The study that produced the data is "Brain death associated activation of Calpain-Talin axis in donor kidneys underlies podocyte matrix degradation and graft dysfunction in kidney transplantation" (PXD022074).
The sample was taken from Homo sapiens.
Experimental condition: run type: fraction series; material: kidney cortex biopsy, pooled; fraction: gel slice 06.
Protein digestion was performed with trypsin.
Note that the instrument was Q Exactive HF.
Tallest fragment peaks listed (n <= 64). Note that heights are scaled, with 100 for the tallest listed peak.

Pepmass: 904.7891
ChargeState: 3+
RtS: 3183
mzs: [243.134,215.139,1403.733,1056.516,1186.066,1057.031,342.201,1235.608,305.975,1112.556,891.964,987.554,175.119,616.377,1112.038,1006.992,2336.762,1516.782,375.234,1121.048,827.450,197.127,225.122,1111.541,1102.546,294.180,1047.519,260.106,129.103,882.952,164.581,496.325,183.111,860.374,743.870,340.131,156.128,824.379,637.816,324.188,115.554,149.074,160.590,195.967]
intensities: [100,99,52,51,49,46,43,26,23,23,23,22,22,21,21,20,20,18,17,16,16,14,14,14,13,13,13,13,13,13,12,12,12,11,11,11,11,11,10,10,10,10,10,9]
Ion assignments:
175.119,y1 +R
375.234,y3 +SL
616.377,y5 +QL
987.554,y8 +QKD
1403.733,y12
827.450,y14++ +HL
891.964,y15++ +E
1006.992,y17++ +DD
1056.516,y18++ +V
1186.066,y20++ +MQ
1235.608,y21++ +V
243.134,b2 +EL
342.201,b3 +V
882.952,y15-H2O++
1047.519,y18-H2O++
1111.541,y19-H2O++
1112.038,y19-NH3++
225.122,b2-H2O
324.188,b3-H2O
215.139,a2
260.106,internal MQ
Sequence: ELVMQVDDEHLSLTDQKDQLSLR
Certainty: 0.99
Runners-up: n/a
Mods: none
Chemical formula: C114H190N32O42S
Matched intensity: 66%
Bonds covered: 11 of 22
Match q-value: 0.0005
Species: Homo sapiens
Measured neutral mass: 2711.345 Da
Order not shown by the fragments: E1-L2, M4-Q5, H10-L11, S12-D15, Q16-D18, Q19-L20, S21-L22